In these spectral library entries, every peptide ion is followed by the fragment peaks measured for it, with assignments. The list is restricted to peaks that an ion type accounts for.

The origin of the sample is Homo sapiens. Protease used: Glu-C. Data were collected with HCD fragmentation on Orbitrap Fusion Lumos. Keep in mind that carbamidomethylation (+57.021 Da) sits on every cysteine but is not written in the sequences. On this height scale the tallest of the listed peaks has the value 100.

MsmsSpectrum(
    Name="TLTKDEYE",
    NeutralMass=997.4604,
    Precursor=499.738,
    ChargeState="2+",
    peakList={84.045: (11, "imm E-H2O"), 84.081: (26, "imm K-NH3"), 86.097: (25, "imm L/I"), 102.055: (13, "imm E"), 130.050: (15, "y1-H2O"), 136.076: (26, "imm Y"), 148.061: (40, "y1"), 187.144: (100, "a2"), 215.139: (15, "b2"), 230.150: (8, "TK internal"), 245.077: (3, "DE internal"), 311.125: (6, "y2"), 345.178: (5, "TKD internal"), 408.141: (4, "DEY internal"), 474.221: (7, "TKDE internal"), 559.314: (3, "b5"), 683.289: (3, "y5"), 688.353: (5, "b6"), 766.330: (3, "y6-H2O"), 784.337: (26, "y6")}
)
Probability: 0.99

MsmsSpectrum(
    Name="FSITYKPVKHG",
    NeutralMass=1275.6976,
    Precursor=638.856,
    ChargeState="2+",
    peakList={110.072: (32, "imm H"), 120.081: (39, "imm F"), 136.076: (16, "imm Y"), 207.113: (26, "a2"), 213.098: (100, "y2"), 235.108: (35, "b2"), 302.171: (8, "SIT internal"), 325.223: (28, "KPV internal"), 330.181: (20, "b3-H2O"), 341.192: (12, "y3"), 431.228: (15, "b4-H2O"), 449.238: (8, "b4"), 465.263: (9, "y8^2"), 521.804: (9, "y9^2"), 537.313: (55, "y5"), 565.320: (11, "y10^2"), 665.407: (26, "y6"), 828.468: (22, "y7"), 929.514: (34, "y8"), 930.517: (37, "y8 iso1"), 1042.599: (9, "y9")}
)
Probability: 0.99

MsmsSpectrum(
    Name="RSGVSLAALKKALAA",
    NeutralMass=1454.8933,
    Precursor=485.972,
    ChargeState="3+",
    peakList={157.134: (14, "LA-CO internal"), 161.092: (41, "y2"), 185.129: (15, "LA internal"), 200.140: (7, "KA internal"), 235.130: (7, "b5-H2O^2"), 242.187: (9, "LK internal"), 257.197: (8, "KK internal"), 291.672: (11, "b6-H2O^2"), 313.224: (13, "ALK internal"), 328.235: (6, "KKA internal"), 336.196: (21, "b7^2"), 357.748: (12, "y7^2"), 384.261: (12, "AALK internal"), 393.267: (18, "y8^2"), 400.231: (17, "b4"), 428.785: (19, "y9^2"), 441.319: (19, "ALKK internal"), 469.252: (39, "b5-H2O"), 473.309: (20, "y5"), 547.346: (7, "b11-H2O^2"), 556.351: (12, "b11^2"), 572.352: (32, "a6"), 582.865: (12, "b12-H2O^2"), 591.870: (28, "b12^2"), 600.347: (100, "b6"), 601.404: (37, "y6"), 643.389: (17, "a7"), 648.412: (35, "b13^2"), 671.384: (68, "b7"), 683.931: (14, "b14^2"), 714.425: (10, "a8"), 714.487: (21, "y7"), 742.420: (57, "b8"), 785.524: (27, "y8"), 827.509: (8, "a9"), 855.505: (25, "b9"), 856.562: (9, "y9"), 983.598: (6, "b10")}
)
Probability: 0.99

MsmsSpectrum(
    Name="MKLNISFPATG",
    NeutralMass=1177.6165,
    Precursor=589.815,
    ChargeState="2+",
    peakList={84.081: (42, "imm K-NH3"), 86.097: (65, "imm L/I"), 104.053: (9, "imm M"), 120.081: (71, "imm F"), 159.076: (24, "y2-H2O"), 177.087: (100, "y2"), 230.114: (16, "y3-H2O"), 260.143: (9, "b2"), 270.145: (24, "PAT internal"), 327.167: (62, "y4-H2O"), 341.219: (9, "LNI internal"), 345.177: (60, "y4"), 492.246: (12, "y5"), 600.355: (19, "b5"), 687.386: (9, "b6"), 806.461: (11, "a7"), 817.432: (9, "b7-NH3"), 834.456: (60, "b7"), 1002.546: (44, "b9")}
)
Probability: 0.99

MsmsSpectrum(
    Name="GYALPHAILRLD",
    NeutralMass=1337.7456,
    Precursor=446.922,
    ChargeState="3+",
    peakList={110.071: (17, "imm H"), 136.076: (84, "imm Y"), 193.097: (100, "a2"), 221.092: (13, "b2"), 403.231: (6, "y3"), 419.251: (49, "y7^2"), 467.778: (63, "y8^2"), 516.315: (11, "y4"), 629.399: (20, "y5"), 700.435: (71, "y6"), 837.494: (20, "y7"), 934.546: (20, "y8")}
)
Probability: 0.99